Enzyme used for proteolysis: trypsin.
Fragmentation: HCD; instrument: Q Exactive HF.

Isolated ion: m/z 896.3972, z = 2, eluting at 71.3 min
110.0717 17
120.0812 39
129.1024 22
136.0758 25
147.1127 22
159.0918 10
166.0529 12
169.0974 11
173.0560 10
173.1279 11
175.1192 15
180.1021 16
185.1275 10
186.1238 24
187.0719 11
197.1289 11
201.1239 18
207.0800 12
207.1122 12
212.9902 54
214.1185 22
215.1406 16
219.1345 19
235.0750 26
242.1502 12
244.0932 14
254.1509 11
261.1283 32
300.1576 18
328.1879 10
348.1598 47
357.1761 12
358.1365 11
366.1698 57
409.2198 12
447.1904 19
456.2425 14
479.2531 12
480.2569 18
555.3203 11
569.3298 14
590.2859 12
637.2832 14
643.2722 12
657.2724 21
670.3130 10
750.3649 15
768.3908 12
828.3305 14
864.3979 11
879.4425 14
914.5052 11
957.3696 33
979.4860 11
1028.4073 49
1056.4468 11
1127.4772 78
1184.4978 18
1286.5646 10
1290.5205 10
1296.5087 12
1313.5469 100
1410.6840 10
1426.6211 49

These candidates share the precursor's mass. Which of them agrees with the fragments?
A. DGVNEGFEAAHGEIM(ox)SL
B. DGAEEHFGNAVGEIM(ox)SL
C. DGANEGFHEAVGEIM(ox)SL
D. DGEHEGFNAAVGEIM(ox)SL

C, sequence DGANEGFHEAVGEIM(ox)SL.

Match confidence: 99%
Fragment matches:
110.0717 → H immonium
120.0812 → F immonium
173.0560 → b2
187.0719 → internal EG
201.1239 → y2-H2O
207.0800 → internal M(ox)S-CO
219.1345 → y2
235.0750 → internal M(ox)S
244.0932 → b3
261.1283 → internal IM(ox)
300.1576 → internal EAV
348.1598 → y3-H2O
357.1761 → internal EAVG
358.1365 → b4
366.1698 → y3
447.1904 → internal GEIM(ox)
479.2531 → y4
590.2859 → y5-H2O
657.2724 → b13^2
828.3305 → b8
864.3979 → precursor-CH4SO^2
957.3696 → b9
1028.4073 → b10
1127.4772 → b11
1184.4978 → b12
1296.5087 → b13-NH3
1313.5469 → b13
1426.6211 → b14